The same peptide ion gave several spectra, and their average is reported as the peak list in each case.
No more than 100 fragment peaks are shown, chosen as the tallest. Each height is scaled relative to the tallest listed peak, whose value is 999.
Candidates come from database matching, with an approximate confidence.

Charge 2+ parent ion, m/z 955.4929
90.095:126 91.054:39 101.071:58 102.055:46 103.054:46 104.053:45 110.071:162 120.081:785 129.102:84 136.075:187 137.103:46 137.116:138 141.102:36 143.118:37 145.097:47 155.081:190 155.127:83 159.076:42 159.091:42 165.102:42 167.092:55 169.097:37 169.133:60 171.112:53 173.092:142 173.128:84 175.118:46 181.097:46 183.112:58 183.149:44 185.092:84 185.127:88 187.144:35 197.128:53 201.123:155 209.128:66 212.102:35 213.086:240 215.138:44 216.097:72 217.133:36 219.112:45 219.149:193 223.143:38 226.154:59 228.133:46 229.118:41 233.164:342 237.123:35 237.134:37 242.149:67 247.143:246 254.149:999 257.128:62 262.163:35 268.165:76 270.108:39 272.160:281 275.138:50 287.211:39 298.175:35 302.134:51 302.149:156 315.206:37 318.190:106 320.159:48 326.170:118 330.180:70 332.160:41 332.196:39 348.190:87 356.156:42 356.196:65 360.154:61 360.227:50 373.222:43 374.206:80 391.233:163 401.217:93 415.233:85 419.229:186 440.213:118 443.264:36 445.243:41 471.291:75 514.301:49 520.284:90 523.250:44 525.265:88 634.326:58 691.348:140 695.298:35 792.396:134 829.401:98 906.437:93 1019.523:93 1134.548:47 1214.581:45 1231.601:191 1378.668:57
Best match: ATVFIFPDLNTGNTTYK(+8) (prob. 99%)
Molecular formula: C82[13C]6H132N18[15N]2O27
Monoisotopic mass: 1908.9713 Da
From protein: Phosphate acetyltransferase (pta, P0A9M8)
Residues: 649-665
Taxon: Escherichia coli
Order not shown by the fragments: A1-T2
Annotation: imm F at 120.081, imm Y at 136.075, y1-H2O at 137.116, a2 at 145.097, b2-H2O at 155.081, y1 at 155.127, int(TG) at 159.076, b2 at 173.092, int(TV-CO) at 173.128, int(TV-H2O) at 183.112, int(PD-CO) at 185.092, int(TV) at 201.123, int(PD) at 213.086, int(NT) at 216.097, int(VF-CO) at 219.149, int(LN) at 228.133, int(DL) at 229.118, int(VF) at 247.143, b3-H2O at 254.149, b3 at 272.160, y2 at 318.190, int(PDL) at 326.170, int(TVF-H2O) at 330.180, int(TVF) at 348.190, int(FPD) at 360.154, int(VFI) at 360.227, a4 at 391.233, b4-H2O at 401.217, b4 at 419.229, int(PDLN) at 440.213, b5-H2O at 514.301, y4 at 520.284, y5 at 634.326, y6 at 691.348, y7 at 792.396, y8 at 906.437, y9 at 1019.523, y10 at 1134.548, y11-NH3 at 1214.581, y11 at 1231.601, y12 at 1378.668

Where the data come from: The sample originates from Escherichia coli. Note that fragmentation was by HCD.